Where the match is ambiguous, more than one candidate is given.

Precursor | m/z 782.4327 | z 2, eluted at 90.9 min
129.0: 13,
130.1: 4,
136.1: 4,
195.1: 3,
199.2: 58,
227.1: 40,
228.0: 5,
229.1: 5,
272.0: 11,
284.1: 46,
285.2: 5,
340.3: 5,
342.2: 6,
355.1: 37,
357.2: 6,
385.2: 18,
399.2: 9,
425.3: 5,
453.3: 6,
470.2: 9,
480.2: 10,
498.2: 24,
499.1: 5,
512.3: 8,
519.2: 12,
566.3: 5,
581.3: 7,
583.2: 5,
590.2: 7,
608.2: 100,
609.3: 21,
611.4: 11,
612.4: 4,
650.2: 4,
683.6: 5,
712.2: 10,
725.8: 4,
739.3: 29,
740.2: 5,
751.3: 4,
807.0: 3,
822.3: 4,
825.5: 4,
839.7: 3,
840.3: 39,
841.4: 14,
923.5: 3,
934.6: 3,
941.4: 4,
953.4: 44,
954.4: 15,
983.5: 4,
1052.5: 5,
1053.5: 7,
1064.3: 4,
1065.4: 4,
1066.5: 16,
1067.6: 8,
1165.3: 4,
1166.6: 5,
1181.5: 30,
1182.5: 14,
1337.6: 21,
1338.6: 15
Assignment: LIGVDILTMPGVAGHA
Posterior probability: 0.99
Theoretical neutral mass: 1562.8490 Da | Precursor mass error: +1.1 ppm | Share of listed intensity explained: 76% | Backbone bonds with an ion: 10 of 15 | Precursor neutral mass: 1562.851 Da | Order taken from the database: G3-V4, G11-V12, A13-A16
Fragment matches: 199.2 (a2) | 227.1 (y2 or b2) | 284.1 (b3 or y3) | 355.1 (y4) | 470.2 (a5) | 480.2 (b5-H2O) | 498.2 (b5) | 499.1 (b5 13C) | 583.2 (a6) | 590.2 (y7-H2O) | 608.2 (y7) | 609.3 (y7 13C) | 611.4 (b6) | 612.4 (b6 13C) | 725.8 (y15^2) | 739.3 (y8) | 740.2 (y8 13C) | 822.3 (y9-H2O) | 825.5 (b8) | 840.3 (y9) | 841.4 (y9 13C) | 953.4 (y10) | 954.4 (y10 13C) | 1053.5 (b10) | 1066.5 (y11) | 1067.6 (y11 13C) | 1181.5 (y12) | 1182.5 (y12 13C) | 1337.6 (y14) | 1338.6 (y14 13C)

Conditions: Digest: trypsin. Spectra were acquired by HCD fragmentation; the instrument was Orbitrap Fusion. Fragment tolerance: 0.5 m/z.